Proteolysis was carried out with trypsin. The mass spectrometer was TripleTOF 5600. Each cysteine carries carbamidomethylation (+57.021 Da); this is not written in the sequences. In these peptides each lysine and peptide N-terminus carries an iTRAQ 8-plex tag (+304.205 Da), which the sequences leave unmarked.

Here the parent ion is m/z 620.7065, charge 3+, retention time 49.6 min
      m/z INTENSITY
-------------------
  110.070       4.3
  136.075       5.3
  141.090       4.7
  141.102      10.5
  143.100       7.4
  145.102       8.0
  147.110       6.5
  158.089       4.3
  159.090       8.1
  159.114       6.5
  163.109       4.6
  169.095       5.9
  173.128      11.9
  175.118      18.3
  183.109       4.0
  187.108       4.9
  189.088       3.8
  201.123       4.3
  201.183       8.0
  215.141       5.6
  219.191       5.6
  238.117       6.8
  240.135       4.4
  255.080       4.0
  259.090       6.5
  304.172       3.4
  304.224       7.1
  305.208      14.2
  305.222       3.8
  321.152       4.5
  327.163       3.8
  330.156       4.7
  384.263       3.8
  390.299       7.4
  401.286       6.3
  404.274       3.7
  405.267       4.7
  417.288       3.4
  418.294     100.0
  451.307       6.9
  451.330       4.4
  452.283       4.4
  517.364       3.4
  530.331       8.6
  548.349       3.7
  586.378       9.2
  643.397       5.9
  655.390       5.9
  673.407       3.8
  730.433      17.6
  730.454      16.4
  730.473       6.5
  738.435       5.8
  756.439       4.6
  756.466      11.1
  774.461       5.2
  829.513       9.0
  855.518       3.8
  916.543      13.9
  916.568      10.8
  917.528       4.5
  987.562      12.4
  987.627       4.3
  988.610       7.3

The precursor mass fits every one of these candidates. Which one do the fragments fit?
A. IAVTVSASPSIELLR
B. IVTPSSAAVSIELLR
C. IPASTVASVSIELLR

Option C: IPASTVASVSIELLR.

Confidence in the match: 99%
Fragment annotation: 141.102 is internal PA-CO | 158.089 is y1-NH3 | 169.095 is internal PA | 173.128 is internal TV-CO | 175.118 is y1 | 187.108 is internal SV | 189.088 is internal ST | 201.123 is internal TV | 305.208 is tag ion | 384.263 is y3-NH3 | 390.299 is a1 | 401.286 is y3 | 418.294 is b1 | 530.331 is y4 | 586.378 is b3 | 673.407 is b4 | 730.454 is y6 | 756.466 is b5-H2O | 774.461 is b5 | 829.513 is y7 | 855.518 is b6-H2O | 916.543 is y8